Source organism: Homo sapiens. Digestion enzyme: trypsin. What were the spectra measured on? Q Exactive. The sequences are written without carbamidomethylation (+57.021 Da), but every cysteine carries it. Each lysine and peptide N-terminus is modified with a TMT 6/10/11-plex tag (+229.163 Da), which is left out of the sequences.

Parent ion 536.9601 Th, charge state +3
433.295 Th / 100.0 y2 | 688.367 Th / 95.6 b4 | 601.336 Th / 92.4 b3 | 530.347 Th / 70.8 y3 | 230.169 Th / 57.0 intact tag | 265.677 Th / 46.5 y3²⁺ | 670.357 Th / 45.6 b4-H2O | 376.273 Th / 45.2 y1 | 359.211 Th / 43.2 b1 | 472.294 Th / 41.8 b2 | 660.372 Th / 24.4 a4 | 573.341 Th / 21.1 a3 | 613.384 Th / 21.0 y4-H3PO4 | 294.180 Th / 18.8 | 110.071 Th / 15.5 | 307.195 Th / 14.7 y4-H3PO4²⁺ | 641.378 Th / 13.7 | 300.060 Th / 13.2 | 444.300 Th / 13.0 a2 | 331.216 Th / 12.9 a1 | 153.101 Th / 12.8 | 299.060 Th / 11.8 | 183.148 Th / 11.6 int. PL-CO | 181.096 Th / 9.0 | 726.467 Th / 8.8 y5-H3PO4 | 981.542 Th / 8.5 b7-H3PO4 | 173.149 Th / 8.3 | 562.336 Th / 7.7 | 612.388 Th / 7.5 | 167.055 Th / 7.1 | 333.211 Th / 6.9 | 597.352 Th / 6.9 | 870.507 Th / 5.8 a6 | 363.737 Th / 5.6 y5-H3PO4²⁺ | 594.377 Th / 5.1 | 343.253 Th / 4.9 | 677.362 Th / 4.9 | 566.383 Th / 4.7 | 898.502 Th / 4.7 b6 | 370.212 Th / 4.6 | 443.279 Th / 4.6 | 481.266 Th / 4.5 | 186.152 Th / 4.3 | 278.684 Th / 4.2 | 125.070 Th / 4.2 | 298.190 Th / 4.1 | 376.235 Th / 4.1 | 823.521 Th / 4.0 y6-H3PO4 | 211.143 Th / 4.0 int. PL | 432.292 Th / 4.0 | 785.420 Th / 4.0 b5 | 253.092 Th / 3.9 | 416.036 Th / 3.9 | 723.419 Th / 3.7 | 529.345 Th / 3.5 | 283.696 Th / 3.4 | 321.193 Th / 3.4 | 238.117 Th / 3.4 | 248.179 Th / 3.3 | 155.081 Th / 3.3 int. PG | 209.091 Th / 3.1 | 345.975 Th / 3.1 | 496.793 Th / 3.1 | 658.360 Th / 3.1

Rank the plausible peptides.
{"ELESPLT(+79.97)PGK": 0.99}

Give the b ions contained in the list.
b1, b2, b3, b4, b5 and b6.

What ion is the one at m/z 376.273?
m/z 376.273 is y1: the last residue (K), charge 1+.

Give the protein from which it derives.
Zinc finger protein 609 (ZNF609, O15014), residues 740 to 749.